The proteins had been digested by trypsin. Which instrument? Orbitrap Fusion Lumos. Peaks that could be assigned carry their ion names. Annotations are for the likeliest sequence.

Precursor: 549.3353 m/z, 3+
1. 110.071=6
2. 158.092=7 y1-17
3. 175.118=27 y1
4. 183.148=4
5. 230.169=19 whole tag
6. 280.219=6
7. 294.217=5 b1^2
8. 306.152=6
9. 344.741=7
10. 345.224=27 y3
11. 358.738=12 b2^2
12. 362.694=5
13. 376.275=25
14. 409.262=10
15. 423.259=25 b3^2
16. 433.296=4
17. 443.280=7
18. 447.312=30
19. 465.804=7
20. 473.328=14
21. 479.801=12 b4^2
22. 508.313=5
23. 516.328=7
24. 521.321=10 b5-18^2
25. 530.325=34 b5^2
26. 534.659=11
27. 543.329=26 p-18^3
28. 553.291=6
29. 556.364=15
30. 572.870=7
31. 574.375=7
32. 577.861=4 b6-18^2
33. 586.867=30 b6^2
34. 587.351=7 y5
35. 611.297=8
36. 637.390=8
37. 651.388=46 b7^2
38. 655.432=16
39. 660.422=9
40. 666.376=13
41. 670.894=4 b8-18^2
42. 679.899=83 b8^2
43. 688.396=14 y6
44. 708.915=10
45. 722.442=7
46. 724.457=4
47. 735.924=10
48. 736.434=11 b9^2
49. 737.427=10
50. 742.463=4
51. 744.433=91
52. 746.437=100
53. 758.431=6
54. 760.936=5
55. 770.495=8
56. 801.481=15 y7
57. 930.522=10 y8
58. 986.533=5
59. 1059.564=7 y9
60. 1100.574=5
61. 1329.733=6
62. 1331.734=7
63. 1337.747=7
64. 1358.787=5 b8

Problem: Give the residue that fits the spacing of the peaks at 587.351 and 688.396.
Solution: The match is threonine (T): gap 101.045, residue mass 101.048.

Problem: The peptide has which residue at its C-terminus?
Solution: R = arginine.

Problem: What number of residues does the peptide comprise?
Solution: Its length is 10 residues.

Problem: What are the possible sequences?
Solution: [TMT6plex]-K[TMT6plex]EELTLEGIR - almost certain, 99%

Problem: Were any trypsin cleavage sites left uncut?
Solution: Cleavage did not occur after K1; the total is 1.

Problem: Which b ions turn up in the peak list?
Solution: b1, b2, b3, b4, b5, b6, b7, b8 and b9.